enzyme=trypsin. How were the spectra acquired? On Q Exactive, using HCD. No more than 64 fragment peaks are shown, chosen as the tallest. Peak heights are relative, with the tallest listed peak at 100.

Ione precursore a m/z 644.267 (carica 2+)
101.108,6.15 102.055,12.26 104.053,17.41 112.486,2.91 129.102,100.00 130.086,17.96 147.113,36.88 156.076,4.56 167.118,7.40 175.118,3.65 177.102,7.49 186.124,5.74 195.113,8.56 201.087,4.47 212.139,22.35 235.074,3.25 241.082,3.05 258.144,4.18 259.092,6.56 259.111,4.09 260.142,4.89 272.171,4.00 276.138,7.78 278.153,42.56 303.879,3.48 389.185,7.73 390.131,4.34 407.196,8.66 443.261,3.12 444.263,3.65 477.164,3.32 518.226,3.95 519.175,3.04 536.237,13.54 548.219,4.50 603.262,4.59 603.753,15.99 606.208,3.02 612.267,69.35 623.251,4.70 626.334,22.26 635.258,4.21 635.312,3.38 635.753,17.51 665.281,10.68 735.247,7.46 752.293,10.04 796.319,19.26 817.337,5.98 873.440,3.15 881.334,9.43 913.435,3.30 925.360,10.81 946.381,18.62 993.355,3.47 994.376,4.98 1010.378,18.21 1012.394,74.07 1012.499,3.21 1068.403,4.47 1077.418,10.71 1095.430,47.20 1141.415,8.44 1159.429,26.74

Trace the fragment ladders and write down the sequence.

In neutral form, the 2+ precursor at m/z 644.267 has a mass of 1286.519 Da.

The y ions, taken from the C-terminus, build up from water plus a proton (19.018):
y1 147.113: +128.095 = K
y2 278.153: +131.040 = M
y3 407.196: +129.043 = E
y4 536.237: +129.041 = E
y5 665.281: +129.044 = E
y6 796.319: +131.038 = M
y7 925.360: +129.041 = E
y8 1012.394: +87.034 = S
y9 1159.429: +147.035 = M(+15.99)
MH+ minus the last y ion: 128.10 = K

b ladder, starting at 1.007 for a proton, read from the N-terminus:
b2 276.138: +275.131 = possibly F + Q, or K + M(+15.99) (order not shown)
b(n) 623.251: +347.113 = a gap, not read here
b(n) 752.293: +129.042 = E
b(n) 881.334: +129.041 = E
b(n) 1010.378: +129.044 = E
b(n) 1141.415: +131.037 = M
Whole peptide (MH+, less water) minus the last b ion: 128.10 = K

Match = KM[Oxidation]SEMEEEMK, mass (calc.) = 1286.519 Da.

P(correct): 99%
Annotation: 101.108 is a1, 102.055 is immonium E, 104.053 is immonium M, 129.102 is y1-H2O, 130.086 is y1-NH3, 147.113 is y1, 212.139 is b2-CH4SO, 235.074 is M[Oxidation]S internal, 241.082 is EE-H2O internal, 259.092 is EE internal, 259.111 is b2-NH3, 260.142 is y2-H2O, 276.138 is b2, 278.153 is y2, 389.185 is y3-H2O, 390.131 is EME internal, 407.196 is y3, 477.164 is SEME internal, 518.226 is y4-H2O, 519.175 is EMEE internal, 536.237 is y4, 612.267 is prec-CH4SO(2+), 623.251 is b5, 635.258 is prec-H2O(2+), 635.753 is prec-NH3(2+), 665.281 is y5, 752.293 is b6, 796.319 is y6, 817.337 is b7-CH4SO, 881.334 is b7, 925.360 is y7, 946.381 is b8-CH4SO, 993.355 is b8-NH3, 994.376 is y8-H2O, 1010.378 is b8, 1012.394 is y8, 1077.418 is b9-CH4SO, 1095.430 is y9-CH4SO, 1141.415 is b9, 1159.429 is y9